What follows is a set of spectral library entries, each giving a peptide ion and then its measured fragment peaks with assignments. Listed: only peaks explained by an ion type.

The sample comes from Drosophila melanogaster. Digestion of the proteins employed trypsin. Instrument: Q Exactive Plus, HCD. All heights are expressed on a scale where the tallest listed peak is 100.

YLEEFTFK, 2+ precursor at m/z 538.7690
84.045 6 immonium E-H2O
84.081 12 immonium K-NH3
86.097 100 immonium L/I
102.055 5 immonium E
120.081 44 immonium F
129.102 15 y1-H2O
130.086 7 y1-NH3
136.076 89 immonium Y
147.113 11 y1
215.139 8 internal LE-CO
243.134 3 internal LE
249.124 2 internal FT
249.160 56 a2
277.155 11 b2
294.181 8 y2
395.228 6 y3
542.300 6 y4
671.341 9 y5
782.373 7 y6-H2O
800.383 41 y6
913.468 13 y7
Probability: 99%

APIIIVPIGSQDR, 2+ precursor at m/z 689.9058
141.102 7 a2
169.097 26 b2
171.113 2 internal IG
175.119 11 y1
183.149 9 internal PI-CO
199.181 3 internal II-CO
211.144 12 internal PI
227.175 7 internal II
254.187 3 a3
264.171 2 b3-H2O
268.166 3 internal PIG
282.181 31 b3
324.228 14 internal PII
340.260 2 internal III
367.271 15 a4
386.701 3 y7 2+
395.265 32 b4
423.297 2 internal IIVP
436.234 2 y8 2+
437.313 10 internal PIII
480.355 9 a5
508.350 22 b5
536.381 7 internal PIIIV
562.260 4 y5
579.422 3 a6
607.419 9 b6
675.342 2 y6
755.371 3 y7-NH3
772.395 100 y7
871.463 50 y8
984.547 44 y9
1097.631 25 y10
1210.718 8 y11
Probability: 99%